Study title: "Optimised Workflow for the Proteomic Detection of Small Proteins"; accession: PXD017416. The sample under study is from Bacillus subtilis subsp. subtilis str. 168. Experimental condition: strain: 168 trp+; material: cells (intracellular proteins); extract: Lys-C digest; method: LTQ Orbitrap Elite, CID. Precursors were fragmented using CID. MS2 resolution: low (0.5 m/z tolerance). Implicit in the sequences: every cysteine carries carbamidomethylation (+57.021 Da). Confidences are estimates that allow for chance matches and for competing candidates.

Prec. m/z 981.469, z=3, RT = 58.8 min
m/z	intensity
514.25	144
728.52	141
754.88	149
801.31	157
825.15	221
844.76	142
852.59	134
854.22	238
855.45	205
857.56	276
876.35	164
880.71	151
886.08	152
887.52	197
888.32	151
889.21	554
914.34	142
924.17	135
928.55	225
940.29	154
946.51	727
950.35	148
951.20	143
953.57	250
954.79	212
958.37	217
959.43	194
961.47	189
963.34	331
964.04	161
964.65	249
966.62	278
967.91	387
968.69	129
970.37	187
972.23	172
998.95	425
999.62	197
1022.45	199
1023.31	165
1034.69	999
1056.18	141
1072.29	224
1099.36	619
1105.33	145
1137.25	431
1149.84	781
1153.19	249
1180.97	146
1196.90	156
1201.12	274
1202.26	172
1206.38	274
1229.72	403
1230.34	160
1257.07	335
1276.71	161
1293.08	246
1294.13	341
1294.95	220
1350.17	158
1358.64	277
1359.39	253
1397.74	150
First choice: (+26)-AGFETLTEAGYQPELAYFECLHELK - 30%
Explained peaks:
1034.69 y17++
1149.84 y19++
946.51 b9+
1099.36 y18++
889.21 y14++
998.95 y16++
1257.07 y21++
1206.38 y20++
928.55 y7+
825.15 y13++
970.37 y15++
514.25 b5-H2O+